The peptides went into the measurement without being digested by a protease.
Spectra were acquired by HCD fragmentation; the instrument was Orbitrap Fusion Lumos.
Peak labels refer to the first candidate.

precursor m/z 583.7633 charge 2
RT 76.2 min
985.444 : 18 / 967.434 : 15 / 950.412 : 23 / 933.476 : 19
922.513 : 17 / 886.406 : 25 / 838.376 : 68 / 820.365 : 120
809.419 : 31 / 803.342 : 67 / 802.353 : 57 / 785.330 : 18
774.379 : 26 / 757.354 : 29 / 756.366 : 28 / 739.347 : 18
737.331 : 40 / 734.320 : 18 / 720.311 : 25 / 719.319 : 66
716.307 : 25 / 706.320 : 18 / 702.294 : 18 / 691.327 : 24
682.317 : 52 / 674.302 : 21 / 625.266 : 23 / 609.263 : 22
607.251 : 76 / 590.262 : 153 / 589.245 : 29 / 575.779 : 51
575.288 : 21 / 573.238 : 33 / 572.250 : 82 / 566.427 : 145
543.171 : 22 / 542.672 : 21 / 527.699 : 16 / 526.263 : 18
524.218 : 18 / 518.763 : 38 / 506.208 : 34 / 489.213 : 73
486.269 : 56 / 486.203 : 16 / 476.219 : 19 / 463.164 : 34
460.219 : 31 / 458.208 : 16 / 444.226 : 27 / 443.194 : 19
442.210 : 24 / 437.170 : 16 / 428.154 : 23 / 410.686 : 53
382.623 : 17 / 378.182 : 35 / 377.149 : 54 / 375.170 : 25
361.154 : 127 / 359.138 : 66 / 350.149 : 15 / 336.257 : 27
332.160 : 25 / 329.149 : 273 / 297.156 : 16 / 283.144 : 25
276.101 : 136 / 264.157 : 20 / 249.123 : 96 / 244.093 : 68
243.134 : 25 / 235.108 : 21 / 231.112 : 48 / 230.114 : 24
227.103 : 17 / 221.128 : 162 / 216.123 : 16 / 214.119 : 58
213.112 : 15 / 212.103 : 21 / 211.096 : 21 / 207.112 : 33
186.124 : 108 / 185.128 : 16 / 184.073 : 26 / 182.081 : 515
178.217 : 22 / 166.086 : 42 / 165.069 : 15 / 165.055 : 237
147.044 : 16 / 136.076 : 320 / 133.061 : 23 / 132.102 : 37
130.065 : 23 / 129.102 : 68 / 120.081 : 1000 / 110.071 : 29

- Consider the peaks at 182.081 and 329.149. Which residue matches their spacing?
  The interval measures 147.068 and matches phenylalanine (F), residue mass 147.068.

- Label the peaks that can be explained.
  182.081	y1
329.149	y2
214.119	b2
361.154	b3
489.213	b4
590.262	b5
737.331	b6
838.376	b7
985.444	b8
297.156	b3-CH4SO
526.263	b5-CH4SO
572.250	b5-H2O
573.238	b5-NH3
719.319	b6-H2O
774.379	b7-CH4SO
820.365	b7-H2O
967.434	b8-H2O
186.124	a2
212.103	int QT-H2O
221.128	int TF-CO
230.114	int QT
231.112	int TF-H2O
249.123	int TF
276.101	int M(+15.99)Q
359.138	int M(+15.99)QT-H2O
375.170	int VM(+15.99)Q
377.149	int M(+15.99)QT
476.219	int VM(+15.99)QT
524.218	int M(+15.99)QTF
120.081	immonium F
136.076	immonium Y

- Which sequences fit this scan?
  NVM(+15.99)QTFTFY (almost certain)